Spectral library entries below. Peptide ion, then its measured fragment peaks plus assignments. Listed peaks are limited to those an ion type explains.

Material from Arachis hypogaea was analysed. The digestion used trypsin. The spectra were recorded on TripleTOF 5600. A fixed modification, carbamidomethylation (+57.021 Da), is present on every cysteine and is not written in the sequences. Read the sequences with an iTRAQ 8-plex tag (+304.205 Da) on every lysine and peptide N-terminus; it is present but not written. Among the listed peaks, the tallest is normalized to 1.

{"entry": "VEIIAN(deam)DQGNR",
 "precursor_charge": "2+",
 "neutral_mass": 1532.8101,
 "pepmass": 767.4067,
 "peaks": {"158.092": [0.014, "y1-NH3"], "346.185": [0.026, "y3"], "376.283": [0.021, "a1"], "404.289": [0.075, "b1"], "456.234": [0.018, "y4-H2O"], "474.243": [0.171, "y4"], "505.320": [0.015, "a2"], "533.328": [0.065, "b2"], "589.261": [0.174, "y5"], "646.410": [0.038, "b3"], "704.298": [0.065, "y6"], "759.491": [0.035, "b4"], "775.327": [0.050, "y7"], "830.535": [0.015, "b5"], "888.407": [0.036, "y8"], "945.570": [0.012, "b6"], "1001.515": [0.048, "y9"], "1060.563": [0.017, "b7"], "1112.522": [0.027, "y10-H2O"], "1130.559": [0.078, "y10"], "1533.814": [1.000, "p"]}}
Probability correct: 0.99